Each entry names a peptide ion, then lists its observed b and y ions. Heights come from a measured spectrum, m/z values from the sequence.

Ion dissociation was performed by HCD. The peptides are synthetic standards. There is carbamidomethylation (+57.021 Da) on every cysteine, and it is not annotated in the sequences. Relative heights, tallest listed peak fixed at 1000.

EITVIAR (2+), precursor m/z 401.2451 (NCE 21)
175.119 = 60 "y_1+"
229.658 = 40 "y_4++"
243.134 = 130 "b_2+"
246.156 = 350 "y_2+"
280.182 = 200 "y_5++"
344.182 = 20 "b_3+"
359.240 = 1000 "y_3+"
458.309 = 310 "y_4+"
559.356 = 810 "y_5+"

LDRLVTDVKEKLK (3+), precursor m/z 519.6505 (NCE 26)
147.113 = 65 "y_1+"
260.197 = 16 "y_2+"
323.218 = 65 "y_5++"
372.753 = 1000 "y_6++"
407.227 = 32 "b_7++"
480.790 = 32 "y_8++"
517.334 = 113 "y_4+"
585.330 = 32 "b_10++"
597.372 = 32 "b_5+"
645.429 = 65 "y_5+"
649.377 = 32 "b_11++"
705.919 = 97 "b_12++"
813.446 = 436 "b_7+"
912.515 = 48 "b_8+"

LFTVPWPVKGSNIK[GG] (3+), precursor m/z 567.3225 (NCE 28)
261.156 = 440 "y_1+"
362.207 = 110 "b_3+"
374.240 = 40 "y_2+"
461.276 = 10 "b_4+"
478.780 = 60 "y_8++"
563.326 = 70 "b_10++"
571.819 = 50 "y_9++"
620.346 = 1000 "y_10++"
632.336 = 40 "y_5+"
669.880 = 120 "y_11++"
720.406 = 80 "y_12++"
760.431 = 40 "y_6+"
793.938 = 60 "y_13++"
859.500 = 20 "y_7+"
940.529 = 10 "b_8+"
956.552 = 530 "y_8+"
1125.646 = 10 "b_10+"
1142.632 = 30 "y_9+"
1239.684 = 120 "y_10+"
1326.720 = 10 "b_12+"

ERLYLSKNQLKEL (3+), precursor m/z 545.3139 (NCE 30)
132.102 = 372 "y_1+"
261.145 = 186 "y_2+"
286.151 = 116 "b_2+"
315.695 = 35 "y_5++"
372.716 = 93 "y_6++"
381.711 = 46 "b_6++"
389.239 = 302 "y_3+"
399.235 = 163 "b_3+"
436.764 = 186 "y_7++"
445.758 = 93 "b_7++"
480.280 = 233 "y_8++"
502.780 = 244 "b_8++"
536.822 = 46 "y_9++"
562.298 = 593 "b_4+"
566.809 = 279 "b_9++"
623.351 = 488 "b_10++"
630.382 = 151 "y_5+"
674.895 = 46 "y_11++"
675.382 = 1000 "b_5+"
687.399 = 965 "b_11++"
744.425 = 616 "y_6+"
751.920 = 314 "b_12++"
762.414 = 686 "b_6+"
872.520 = 93 "y_7+"
890.509 = 256 "b_7+"
959.552 = 140 "y_8+"
1004.552 = 46 "b_8+"
1245.695 = 58 "b_10+"

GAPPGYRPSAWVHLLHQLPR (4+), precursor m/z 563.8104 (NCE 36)
129.066 = 120 "b_2+"
175.119 = 210 "y_1+"
226.119 = 70 "b_3+"
272.172 = 240 "y_2+"
325.690 = 290 "y_5++"
382.232 = 30 "y_6++"
385.256 = 200 "y_3+"
438.774 = 100 "y_7++"
507.304 = 230 "y_8++"
513.314 = 440 "y_4+"
644.023 = 200 "y_16+++"
650.373 = 950 "y_5+"
676.374 = 950 "y_17+++"
708.725 = 170 "y_18+++"
763.457 = 1000 "y_6+"
777.439 = 80 "y_13++"
876.541 = 560 "y_7+"
1013.600 = 300 "y_8+"
1014.058 = 120 "y_17++"

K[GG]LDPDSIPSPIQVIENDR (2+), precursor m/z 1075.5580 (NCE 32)
175.119 = 40 "y_1+"
356.229 = 70 "b_2+"
404.189 = 40 "y_3+"
471.256 = 240 "b_3+"
533.231 = 50 "y_4+"
542.293 = 10 "y_9++"
634.336 = 20 "y_11++"
646.315 = 60 "y_5+"
683.336 = 30 "b_5+"
745.384 = 40 "y_6+"
770.368 = 40 "b_6+"
840.434 = 10 "y_15++"
873.442 = 50 "y_7+"
883.452 = 180 "b_7+"
1067.537 = 10 "b_9+"
1083.579 = 100 "y_9+"
1170.611 = 50 "y_10+"
1267.664 = 1000 "y_11+"
1380.748 = 60 "y_12+"
1467.780 = 100 "y_13+"
1582.807 = 20 "y_14+"
1679.860 = 180 "y_15+"
1794.887 = 40 "y_16+"